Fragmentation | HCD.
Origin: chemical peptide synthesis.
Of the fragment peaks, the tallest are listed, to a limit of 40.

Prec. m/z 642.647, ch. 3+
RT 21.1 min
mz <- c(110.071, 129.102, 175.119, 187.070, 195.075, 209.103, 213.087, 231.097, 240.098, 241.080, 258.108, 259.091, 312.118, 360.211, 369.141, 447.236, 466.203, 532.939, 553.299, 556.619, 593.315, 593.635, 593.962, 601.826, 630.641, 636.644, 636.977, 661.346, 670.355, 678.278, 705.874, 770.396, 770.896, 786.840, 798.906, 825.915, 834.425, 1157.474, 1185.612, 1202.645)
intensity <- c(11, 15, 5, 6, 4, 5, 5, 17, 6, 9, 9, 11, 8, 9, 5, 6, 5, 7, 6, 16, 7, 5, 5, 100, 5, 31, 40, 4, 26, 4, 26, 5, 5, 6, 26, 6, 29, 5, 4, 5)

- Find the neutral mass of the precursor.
  1924.919 Da, from (m/z − 1.00728) × 3.

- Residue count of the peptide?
  Peptide length = 18 residues.

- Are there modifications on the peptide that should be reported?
  No modifications to list.

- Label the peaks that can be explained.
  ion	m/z
y1 +R	175.119
y6 2+	360.211
y10 2+	553.299
y11 +P	1202.645
y11 2+	601.826
y12 2+ +H	670.355
y13 2+ +A	705.874
y14 2+ +E	770.396
y15 2+ +G	798.906
y15 3+	532.939
y16 2+ +A	834.425
y16 3+	556.619
b2 +EE	259.091
y11-NH3	1185.612
y11-NH3 2+	593.315
y12-H2O 2+	661.346
y16-NH3 2+	825.915
b2-H2O	241.080
b3-H2O	312.118
b4-H2O	369.141
a2	231.097
precursor-H2O 3+	636.644
precursor-NH3 3+	636.977
GE internal	187.070
AH internal	209.103
EAG-H2O internal	240.098
EAG internal	258.108
imm(H)	110.071
y14 2+ isotope	770.896

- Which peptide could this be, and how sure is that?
  EEAGEAHPSVAESSLRTR
Confidence: 99%